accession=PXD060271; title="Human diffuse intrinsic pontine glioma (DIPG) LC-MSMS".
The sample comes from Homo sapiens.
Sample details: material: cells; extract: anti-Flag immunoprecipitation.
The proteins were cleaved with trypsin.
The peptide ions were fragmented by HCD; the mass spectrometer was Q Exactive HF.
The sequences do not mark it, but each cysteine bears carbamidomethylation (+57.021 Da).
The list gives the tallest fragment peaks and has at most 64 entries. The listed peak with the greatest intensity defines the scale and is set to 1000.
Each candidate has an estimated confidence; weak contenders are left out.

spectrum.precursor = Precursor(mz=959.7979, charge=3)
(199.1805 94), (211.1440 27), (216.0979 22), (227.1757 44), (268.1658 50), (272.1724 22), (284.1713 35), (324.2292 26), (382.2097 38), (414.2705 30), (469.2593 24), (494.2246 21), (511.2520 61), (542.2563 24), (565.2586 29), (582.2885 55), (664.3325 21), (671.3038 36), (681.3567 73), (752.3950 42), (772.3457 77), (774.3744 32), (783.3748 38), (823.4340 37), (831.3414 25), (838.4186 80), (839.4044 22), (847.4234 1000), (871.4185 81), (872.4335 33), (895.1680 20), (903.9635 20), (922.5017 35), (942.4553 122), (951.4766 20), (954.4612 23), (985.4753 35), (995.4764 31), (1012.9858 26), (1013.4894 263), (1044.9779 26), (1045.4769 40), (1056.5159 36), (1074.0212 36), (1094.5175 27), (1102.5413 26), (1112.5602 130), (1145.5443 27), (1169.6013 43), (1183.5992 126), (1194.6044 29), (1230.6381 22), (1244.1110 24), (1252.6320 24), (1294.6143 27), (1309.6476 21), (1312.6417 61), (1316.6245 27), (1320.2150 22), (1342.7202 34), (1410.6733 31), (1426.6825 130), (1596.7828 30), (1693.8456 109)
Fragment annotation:
199.1805	a2
227.1757	b2
469.2593	y3
671.3038	y5
871.4185	y7
985.4753	y8
1044.9779	y17^2
1045.4769	y17^2 isotope
1056.5159	y9
1094.5175	y18^2
1169.6013	y10
1252.6320	y11-CH4SO
1316.6245	y11
ID: LLTNM(ox)TVTNEYQHM(ox)LANSISDFFR
Confidence: fairly confident
Also possible: none
PTMs: oxidation on M5 and oxidation on M14; Molecular formula: C125H193N33O41S2; Calculated mass: 2876.3473 Da; Intensity explained: 14%; Cleavages seen: 10 of 23; Protein match: Armadillo repeat-containing X-linked protein 3 (ARMCX3, Q9UH62); Residues: 227-250; Measured neutral mass: 2876.372 Da